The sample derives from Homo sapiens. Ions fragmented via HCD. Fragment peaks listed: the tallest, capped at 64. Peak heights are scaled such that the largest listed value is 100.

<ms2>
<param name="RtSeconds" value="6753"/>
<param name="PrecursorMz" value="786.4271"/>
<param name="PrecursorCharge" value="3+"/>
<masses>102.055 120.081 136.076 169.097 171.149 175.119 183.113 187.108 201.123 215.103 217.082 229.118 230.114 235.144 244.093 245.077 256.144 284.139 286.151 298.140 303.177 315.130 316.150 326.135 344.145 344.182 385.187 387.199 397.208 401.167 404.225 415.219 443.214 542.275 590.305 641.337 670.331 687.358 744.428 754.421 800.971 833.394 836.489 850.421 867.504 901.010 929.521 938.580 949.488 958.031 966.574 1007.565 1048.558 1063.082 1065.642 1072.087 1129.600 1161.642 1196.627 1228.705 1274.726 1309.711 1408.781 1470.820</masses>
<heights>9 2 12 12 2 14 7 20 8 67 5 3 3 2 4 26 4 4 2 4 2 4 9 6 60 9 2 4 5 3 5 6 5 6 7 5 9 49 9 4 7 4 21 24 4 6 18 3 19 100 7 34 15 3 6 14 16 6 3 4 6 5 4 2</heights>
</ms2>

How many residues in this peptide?
Number of residues: 21.

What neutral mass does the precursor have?
2356.259 Da, the result of (m/z minus 1.00728) times 3.

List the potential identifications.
{"VDEVGGEALGRLLVVYPWTQR": 0.99}

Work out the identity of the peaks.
{"102.06": "immonium E", "136.08": "immonium Y", "175.12": "y1", "187.11": "a2", "201.12": "internal-EV-CO", "215.10": "b2", "217.08": "internal-DE-CO", "229.12": "internal-EV", "230.11": "internal-TQ", "244.09": "internal-GGE", "245.08": "internal-DE", "256.14": "internal-PW-CO", "284.14": "internal-PW", "286.15": "y2-NH3", "303.18": "y2", "315.13": "internal-GGEA", "316.15": "a3", "326.14": "b3-H2O", "344.15": "b3", "344.18": "y5^2", "385.19": "internal-PWT", "387.20": "y3-NH3", "401.17": "internal-DEVG", "404.23": "y3", "415.22": "a4", "443.21": "b4", "542.28": "b11^2", "590.31": "y4", "670.33": "y5-NH3", "687.36": "y5", "744.43": "y12^2", "754.42": "b15^2", "800.97": "y13^2", "833.39": "y6-NH3", "836.49": "y14^2", "850.42": "y6", "901.01": "y15^2", "929.52": "y16^2", "949.49": "y7", "958.03": "y17^2", "1007.57": "y18^2", "1048.56": "y8", "1063.08": "y19-H2O^2", "1072.09": "y19^2", "1129.60": "y20^2", "1161.64": "y9", "1196.63": "b12", "1274.73": "y10", "1309.71": "b13", "1408.78": "b14", "1470.82": "y12-NH3"}

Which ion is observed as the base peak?
At m/z 958.031: y17^2, corresponding to the last 17 residues (GGEALGRLLVVYPWTQR), charge 2+.